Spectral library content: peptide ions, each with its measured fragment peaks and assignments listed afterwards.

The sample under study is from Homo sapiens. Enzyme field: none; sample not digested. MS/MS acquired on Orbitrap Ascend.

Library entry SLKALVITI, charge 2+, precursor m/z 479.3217
110.071	0.089
111.044	0.066
120.081	0.112
129.102	0.252
132.102	0.366 "y1+"
133.086	0.166
136.076	0.064
143.118	0.060
155.070	0.054
157.134	0.149
159.076	0.090
169.134	0.075
171.113	0.053
173.129	0.239 "a2+"
177.112	0.064
183.149	0.074
184.074	0.058
185.166	0.097
187.144	0.259
197.129	0.065
201.124	0.085 "b2+"
203.139	0.124
215.139	0.207 "y2-H2O+"
219.134	0.059
233.150	1.000 "y2+"
269.161	0.237
284.197	0.074 "int(ALV)"
330.202	0.129
348.204	0.093
382.246	0.059 "b4-H2O+"
393.209	0.054
397.282	0.068 "int(ALVI)"
400.256	0.088 "b4+"
412.292	0.181 "int(KALV)"
428.252	0.105
442.303	0.118
513.341	0.336 "b5+"
525.377	0.307
541.332	0.056
571.308	0.096
608.412	0.067
612.409	0.783 "b6+"
626.425	0.286
640.403	0.058
642.345	0.107
647.324	0.060
674.858	0.075
676.415	0.087
689.331	0.167
713.455	0.138
725.493	0.738 "b7+"
727.399	0.055
755.429	0.303
757.520	0.085 "y7+"
773.442	0.077
788.399	0.177
789.500	0.071
808.532	0.102 "b8-H2O+"
826.464	0.068
826.543	0.385 "b8+"
885.453	0.235
939.619	0.123
1259.656	0.226
1303.682	0.305
Estimated confidence: 99%

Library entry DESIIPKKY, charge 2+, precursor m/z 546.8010
110.071	0.090
118.123	0.273
120.081	0.174
129.102	0.139
136.076	0.102 "imm Y"
141.102	0.065
152.057	0.102
169.134	0.051
173.129	0.070
181.061	0.064
182.081	0.047 "y1+"
186.124	0.146
187.108	0.271
199.072	0.047
201.124	0.044
215.103	0.096
217.082	0.255 "a2+"
217.134	0.132
226.155	0.219
243.134	0.045
245.077	0.239 "b2+"
245.129	0.078
269.162	0.077
298.139	0.043
310.177	0.078 "y2+"
314.099	0.207 "b3-H2O+"
331.099	0.140
332.109	0.192 "b3+"
343.162	0.044
354.249	0.124 "int(PKK)"
362.175	0.101
383.696	0.238
424.765	0.072 "y7++"
425.264	0.157
427.182	0.203 "b4-H2O+"
440.238	0.078
464.223	0.054
472.205	0.051
481.217	0.069
489.286	0.053 "y8++"
535.324	0.535 "y4+"
537.795	0.051 "p-H2O++"
621.265	0.050
642.325	0.049
646.270	0.086
648.322	0.073
648.409	0.296 "y5+"
667.450	0.046
717.308	0.054
761.493	0.053 "y6+"
765.380	0.064
766.385	0.663
766.469	0.048
777.368	0.083
814.358	0.271
848.401	0.385
848.526	0.263 "y7+"
877.459	0.051
878.466	0.161
889.375	0.111
945.451	1.000
961.433	0.050
992.496	0.060
1092.594	0.650 "p+"
Estimated confidence: 99%

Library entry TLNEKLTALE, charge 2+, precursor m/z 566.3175
110.071	0.052
120.081	0.147
127.087	0.134
129.102	0.100
130.050	0.124 "y1-H2O+"
132.102	0.048
133.086	0.160
135.034	0.055
136.076	0.267
148.061	0.261 "y1+"
155.082	0.062
157.097	0.048
157.133	0.045
166.086	0.058
177.112	0.047
184.073	0.098
187.144	1.000 "a2+"
188.071	0.295
205.097	0.083
215.139	0.181 "b2+"
249.160	0.064
261.145	0.190 "y2+"
414.178	0.083
458.225	0.053 "b4+"
485.272	0.082 "int(LNEK)"
486.232	0.058
500.747	0.063
522.234	0.057
527.356	0.045
534.796	0.047
549.339	0.213
586.320	0.078 "b5+"
639.344	0.052
649.292	0.052
657.357	0.140
672.329	0.058
674.293	0.092
674.410	0.080 "y6+"
699.403	0.056 "b6+"
770.354	0.046
770.441	0.233
793.327	0.046
800.451	0.058 "b7+"
803.367	0.054
803.451	0.060 "y7+"
811.338	0.066
814.376	0.209
829.349	0.086
853.482	0.134 "b8-H2O+"
854.470	0.065 "b8-NH3+"
868.453	0.057
871.491	0.520 "b8+"
886.464	0.093
896.425	0.075
901.425	0.157
910.407	0.093
917.494	0.794 "y8+"
928.420	0.131
938.438	0.075
948.407	0.047
977.435	0.118
984.573	0.173 "b9+"
1001.491	0.135
1044.462	0.053
Estimated confidence: 99%

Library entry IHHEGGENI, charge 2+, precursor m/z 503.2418
110.071	0.046 "imm H"
132.102	0.045 "y1+"
149.045	0.202
187.071	0.020 "int(EG)"
187.108	0.020
200.140	0.019
212.092	0.049
221.084	0.094
225.099	0.036
226.082	0.021
229.119	0.065 "y2-NH3+"
234.124	0.024
246.145	0.091 "y2+"
251.151	0.094 "b2+"
267.109	0.052 "int(HE)"
275.126	0.037 "int(HH)"
281.051	0.714
299.062	0.240
316.151	0.029 "b6++"
324.131	0.027 "int(HEG)"
326.966	0.044
341.018	0.086
344.977	0.095
359.028	0.047
370.200	0.026 "b3-H2O+"
388.209	0.106 "b3+"
391.165	0.027
415.037	0.306
420.174	0.019
428.689	0.045 "b8-H2O++"
432.163	0.022
437.694	0.412 "b8++"
438.187	0.567 "y8-NH3++"
462.719	0.018
482.201	0.020
510.194	0.082
517.252	0.098 "b4+"
574.274	0.048 "b5+"
615.345	0.020
624.237	0.072
625.222	0.160
631.296	0.067 "b6+"
647.253	0.040
680.335	0.038
693.342	0.019
694.341	0.044
732.341	0.106 "a7+"
742.328	0.025 "b7-H2O+"
755.329	0.066 "y7+"
760.338	0.538 "b7+"
761.280	0.093
762.283	0.137
781.384	0.021
829.358	0.139
846.387	0.094 "a8+"
857.354	0.195 "b8-NH3+"
874.381	0.336 "b8+"
875.367	1.000 "y8-NH3+"
892.394	0.165 "y8+"
942.441	0.089
960.455	0.132
970.439	0.033
987.451	0.168
1005.476	0.319 "p+"
Estimated confidence: 99%